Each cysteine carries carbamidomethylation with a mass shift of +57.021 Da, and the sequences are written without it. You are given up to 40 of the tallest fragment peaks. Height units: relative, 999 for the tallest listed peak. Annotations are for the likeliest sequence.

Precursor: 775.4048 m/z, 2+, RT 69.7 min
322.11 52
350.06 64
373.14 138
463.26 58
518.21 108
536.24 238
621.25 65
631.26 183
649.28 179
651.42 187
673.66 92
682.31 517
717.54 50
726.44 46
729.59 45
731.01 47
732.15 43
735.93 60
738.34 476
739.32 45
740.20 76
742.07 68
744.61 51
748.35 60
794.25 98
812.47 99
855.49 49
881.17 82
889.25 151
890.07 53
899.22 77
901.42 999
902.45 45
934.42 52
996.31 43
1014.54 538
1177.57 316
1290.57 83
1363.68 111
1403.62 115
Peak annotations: {"373.14": "b3", "518.21": "b4-18", "536.24": "b4 or y4", "621.25": "a5", "631.26": "b5-18", "649.28": "b5", "651.42": "y5", "682.31": "y10(2+)", "738.34": "y6", "739.32": "y6 iso1", "794.25": "b6-18", "812.47": "b6", "901.42": "y7", "902.45": "y7 iso1", "996.31": "b8-18", "1014.54": "y8", "1177.57": "y9", "1290.57": "b10", "1363.68": "y10", "1403.62": "b11"}
Rank 1: SVWYIYSDYIIK
Assignment confidence: 0.99
Formula: C77H108N14O20
Calculated mass: 1548.7864 Da
Precursor error: +5.6 ppm
Cleavages seen: 8 of 11
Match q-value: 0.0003
Protein: Isoform 2 of SH3 and multiple ankyrin repeat domains protein 1 (Shank1, Q9WV48-2)
Species: Rattus norvegicus
Measured neutral mass: 1548.795 Da
Order not fixed by the main ion series: S1-V2, D8-I10

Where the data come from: The study covers Mus musculus and Rattus norvegicus. Conditions of this sample: material: brain membrane fraction; treatment: affinity purification with anti-CAC1E; method: Orbitrap Elite, CID top10. enzyme=trypsin. The peptide ions were fragmented by CID. Low-resolution MS/MS; allow 0.5 m/z on fragment masses.